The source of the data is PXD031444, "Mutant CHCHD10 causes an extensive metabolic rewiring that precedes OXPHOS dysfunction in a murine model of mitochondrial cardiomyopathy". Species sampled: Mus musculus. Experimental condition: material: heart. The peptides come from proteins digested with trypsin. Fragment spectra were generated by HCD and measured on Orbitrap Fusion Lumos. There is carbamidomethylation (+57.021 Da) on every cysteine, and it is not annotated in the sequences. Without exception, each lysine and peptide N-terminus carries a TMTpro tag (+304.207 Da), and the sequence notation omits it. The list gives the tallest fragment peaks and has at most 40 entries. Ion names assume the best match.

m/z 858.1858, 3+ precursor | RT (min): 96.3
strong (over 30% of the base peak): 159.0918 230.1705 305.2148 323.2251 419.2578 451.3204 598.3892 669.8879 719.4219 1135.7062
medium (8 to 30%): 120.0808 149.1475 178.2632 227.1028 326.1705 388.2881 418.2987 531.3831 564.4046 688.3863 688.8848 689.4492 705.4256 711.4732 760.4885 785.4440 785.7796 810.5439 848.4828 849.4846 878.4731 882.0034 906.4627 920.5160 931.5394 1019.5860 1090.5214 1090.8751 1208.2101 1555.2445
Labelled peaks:
y1 +K: 451.3204
y2 +F: 598.3892
y3 +I: 711.4732
y4 +V: 810.5439
y7 +PLD: 1135.7062
b1 +N: 419.2578
b5: 906.4627
b6++ +K: 669.8879
b7++ +V: 719.4219
b10++ +PLD: 882.0034
b11++ +V: 931.5394
a5: 878.4731
internal-PE: 227.1028
internal-PLD: 326.1705
internal-PENFK: 920.5160
internal-PENFKV: 1019.5860
imm(F): 120.0808
whole tag: 305.2148
First choice: NPENFKVPLDVIFK
ID confidence: 0.99
Modifications: only the fixed ones | Chemical formula: C103[13C]21H197N21[15N]6O30 | Calculated mass: 2571.5246 Da | Share of listed intensity explained: 59% | Cleavages seen: 8 of 13 | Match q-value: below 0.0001 | Protein match: Lysosome-associated membrane glycoprotein 2 (Lamp2, P17047) | Residues: 135-148 | Organism: Mus musculus | Stretches of unproven order: P2-F5, P8-D10